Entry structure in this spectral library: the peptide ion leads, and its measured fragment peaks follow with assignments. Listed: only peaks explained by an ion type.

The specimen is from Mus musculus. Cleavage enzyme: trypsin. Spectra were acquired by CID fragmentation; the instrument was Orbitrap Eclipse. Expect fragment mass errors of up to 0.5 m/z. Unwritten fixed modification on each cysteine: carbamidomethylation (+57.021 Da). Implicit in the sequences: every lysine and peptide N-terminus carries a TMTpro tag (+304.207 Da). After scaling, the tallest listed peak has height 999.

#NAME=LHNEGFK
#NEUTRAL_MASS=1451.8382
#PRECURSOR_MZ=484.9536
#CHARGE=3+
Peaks
278.16   139 [b2++]
335.43   299 [b3++]
392.78   61 [y4++]
399.84   999 [b4++]
418.27   147 [b1]
428.34   530 [b5++]
449.95   141 [y5++]
451.27   571 [y1]
452.25   103 [y1 13C]
479.19   702 [prec-H2O+++]
501.84   293 [b6++]
555.27   285 [b2]
556.35   69 [b2 13C]
598.34   241 [y2]
655.34   440 [y3]
656.38   140 [y3 13C]
784.40   116 [y4]
END
Certainty: very strong, 99%

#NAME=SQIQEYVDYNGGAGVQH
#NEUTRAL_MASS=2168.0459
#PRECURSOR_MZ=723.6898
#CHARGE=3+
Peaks
383.23   108 [y3]
440.22   557 [y4]
441.17   136 [y4 13C]
445.99   375 [b5++]
511.28   96 [y5]
520.29   71 [b2]
568.27   224 [y6]
569.47   84 [y6 13C]
625.37   500 [y7]
626.40   117 [y7 13C]
633.26   104 [b3]
634.41   499 [b8++]
706.99   84 [b9-H2O++]
739.49   265 [y8]
761.43   78 [b4]
773.07   124 [b10++]
801.31   214 [b11++]
821.15   105 [b12-H2O++]
830.27   392 [b12++]
865.69   999 [b13++]
890.46   218 [b5]
891.44   143 [b5 13C]
894.29   317 [b14++]
902.33   109 [y9]
943.87   493 [b15++]
1017.48   415 [y10]
1018.49   245 [y10 13C]
1053.68   138 [b6]
1054.61   82 [b6 13C]
1099.45   66 [y11-NH3]
1116.55   79 [y11]
1152.76   194 [b7]
1267.65   205 [b8]
1268.72   82 [b8 13C]
END
Certainty: very strong, 99%

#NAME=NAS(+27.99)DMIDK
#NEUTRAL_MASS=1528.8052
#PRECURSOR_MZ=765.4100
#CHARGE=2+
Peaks
419.19   101 [b1]
451.27   695 [y1]
452.25   57 [y1 13C]
490.39   85 [b2]
549.30   45 [y2-NH3]
566.26   281 [y2]
679.45   133 [y3]
720.32   578 [b4]
810.48   443 [y4]
851.37   204 [b5]
908.48   51 [y5-NH3]
1022.45   97 [y6-H2O]
1040.48   48 [y6]
1079.53   999 [b7]
1080.59   127 [b7 13C]
1111.59   150 [y7]
END
Certainty: strong, 90%